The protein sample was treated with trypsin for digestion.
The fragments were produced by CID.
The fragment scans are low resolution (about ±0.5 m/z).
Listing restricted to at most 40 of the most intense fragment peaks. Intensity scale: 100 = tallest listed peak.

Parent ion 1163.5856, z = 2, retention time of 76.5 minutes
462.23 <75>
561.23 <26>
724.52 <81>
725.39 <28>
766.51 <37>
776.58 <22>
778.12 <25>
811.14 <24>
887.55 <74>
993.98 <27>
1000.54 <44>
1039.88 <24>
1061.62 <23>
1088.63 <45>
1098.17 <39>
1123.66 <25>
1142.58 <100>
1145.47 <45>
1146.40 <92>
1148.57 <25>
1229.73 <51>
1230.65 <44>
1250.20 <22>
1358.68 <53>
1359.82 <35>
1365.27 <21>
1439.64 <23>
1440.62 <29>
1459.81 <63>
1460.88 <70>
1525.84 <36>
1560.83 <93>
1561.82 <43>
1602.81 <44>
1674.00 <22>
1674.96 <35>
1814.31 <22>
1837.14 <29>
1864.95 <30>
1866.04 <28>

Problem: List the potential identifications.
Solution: FTLQYLTTEDNLYYVSVTR
Match probability: 99%

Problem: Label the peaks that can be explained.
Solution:
462.23: y4
561.23: y5
724.52: y6
725.39: y6 M+1
766.51: b6
887.55: y7
1000.54: y8
1039.88: y17++
1229.73: y10
1230.65: y10 M+1
1358.68: y11
1359.82: y11 M+1
1439.64: b12
1459.81: y12
1460.88: y12 M+1
1560.83: y13
1561.82: y13 M+1
1602.81: b13
1674.00: y14
1837.14: y15
1864.95: b15
1866.04: b15 M+1

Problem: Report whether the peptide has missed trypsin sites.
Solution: It has none.

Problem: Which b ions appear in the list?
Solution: b6, b12, b13 and b15.

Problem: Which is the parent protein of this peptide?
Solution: Outer membrane receptor proteins, mostly Fe transport (SAMN05216462_0507, A0A1H3Y4U9, Xylanibacter ruminicola), residues 455 to 473; the same sequence is also encoded elsewhere (other genes: 2).

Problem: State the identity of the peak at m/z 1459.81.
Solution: That's y12 at m/z 1459.81, in other words the last 12 residues (TEDNLYYVSVTR), charge 1+.